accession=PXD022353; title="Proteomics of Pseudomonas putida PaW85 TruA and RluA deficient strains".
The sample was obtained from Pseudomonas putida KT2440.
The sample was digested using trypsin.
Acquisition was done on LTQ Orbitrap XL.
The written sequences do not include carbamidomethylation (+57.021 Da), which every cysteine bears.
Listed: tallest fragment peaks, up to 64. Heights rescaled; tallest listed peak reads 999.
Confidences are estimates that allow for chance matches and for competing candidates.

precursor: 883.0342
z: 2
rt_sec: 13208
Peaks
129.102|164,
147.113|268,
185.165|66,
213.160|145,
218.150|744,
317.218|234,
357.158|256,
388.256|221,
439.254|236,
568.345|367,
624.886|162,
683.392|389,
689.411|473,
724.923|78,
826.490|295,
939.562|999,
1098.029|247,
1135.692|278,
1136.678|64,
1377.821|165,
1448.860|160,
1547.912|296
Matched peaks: 147.11 -> y1 +K, 218.15 -> y2 +A, 317.22 -> y3 +V, 388.26 -> y4 +A, 826.49 -> b7, 939.56 -> b8 +L, 1135.69 -> b10 +PV, 568.35 -> b10^2, 624.89 -> b11^2 +L, 1377.82 -> b12 +E, 689.41 -> b12^2, 1448.86 -> b13 +A, 724.92 -> b13^2, 1547.91 -> b14 +V, 129.10 -> y1-18, 185.17 -> internal VL-28, 213.16 -> internal VL, 439.25 -> internal PVLE
Sequences that fit:
* ISNIRELLPVLEAVAK, probability 0.99
PTMs: none
Chemical formula: C80H141N21O23
Precursor error: +1.7 ppm
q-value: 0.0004
From protein: Chaperonin GroEL (groEL, Q88N55)
Location: 227-242
Taxon: Pseudomonas putida
Precursor neutral mass: 1764.054 Da
Order taken from the database: I1-L7, P9-V10